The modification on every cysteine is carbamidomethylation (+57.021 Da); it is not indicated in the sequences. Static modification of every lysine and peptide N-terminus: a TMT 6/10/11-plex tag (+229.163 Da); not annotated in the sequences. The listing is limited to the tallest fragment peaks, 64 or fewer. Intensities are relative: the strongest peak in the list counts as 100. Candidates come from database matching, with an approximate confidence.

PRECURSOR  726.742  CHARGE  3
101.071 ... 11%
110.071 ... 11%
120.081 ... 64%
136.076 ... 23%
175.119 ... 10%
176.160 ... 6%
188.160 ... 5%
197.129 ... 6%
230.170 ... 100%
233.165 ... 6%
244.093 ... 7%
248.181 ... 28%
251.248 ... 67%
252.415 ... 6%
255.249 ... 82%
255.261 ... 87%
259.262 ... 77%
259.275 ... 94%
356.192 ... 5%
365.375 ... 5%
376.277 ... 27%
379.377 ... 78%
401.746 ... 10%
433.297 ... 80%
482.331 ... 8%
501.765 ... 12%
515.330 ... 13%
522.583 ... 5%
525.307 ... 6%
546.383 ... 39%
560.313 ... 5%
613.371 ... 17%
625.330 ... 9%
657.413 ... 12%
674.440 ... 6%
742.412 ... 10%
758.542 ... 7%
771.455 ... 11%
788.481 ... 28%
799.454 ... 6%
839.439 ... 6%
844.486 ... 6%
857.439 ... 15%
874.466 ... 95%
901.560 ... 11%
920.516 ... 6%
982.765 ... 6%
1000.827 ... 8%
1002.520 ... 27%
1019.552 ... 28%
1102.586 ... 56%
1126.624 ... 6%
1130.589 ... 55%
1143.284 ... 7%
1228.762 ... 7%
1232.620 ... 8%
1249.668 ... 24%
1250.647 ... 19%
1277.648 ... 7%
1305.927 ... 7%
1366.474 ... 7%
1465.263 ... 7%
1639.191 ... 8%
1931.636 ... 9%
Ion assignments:
| m/z | ion |
|---|---|
| 101.071 | imm(Q) |
| 120.081 | imm(F) |
| 230.170 | cleaved tag |
| 356.192 | int INQ |
| 376.277 | y1 |
| 433.297 | y2 |
| 482.331 | b2-NH3 |
| 501.765 | b6 2+ |
| 546.383 | y3 |
| 613.371 | b3-NH3 |
| 657.413 | y4-NH3 |
| 674.440 | y4 |
| 742.412 | b4-NH3 |
| 771.455 | y5-NH3 |
| 788.481 | y5 |
| 857.439 | b5-NH3 |
| 874.466 | b5 |
| 901.560 | y6 |
| 1002.520 | b6 |
| 1102.586 | a7 |
| 1130.589 | b7 |
| 1277.648 | b8 |
Assignment: RIMEDQQFINQLGK (0.99)
Modifications: only the fixed ones
Molecular formula: C90[13C]8H162N24[15N]2O27S
Calculated mass: 2177.2033 Da
Bonds covered: 9 of 13
Measured neutral mass: 2177.204 Da

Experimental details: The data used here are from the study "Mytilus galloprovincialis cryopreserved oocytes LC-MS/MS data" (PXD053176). Derived from Mytilus galloprovincialis. The sample: material: oocytes; multiplexed conditions: seawater control, DMSO 1.5 M, ethylene glycol 1.5 M, each cryoprotectant with flash freezing or monitored slow freezing; fraction: 6. Protein cleavage by trypsin. MS used: LTQ Orbitrap Elite.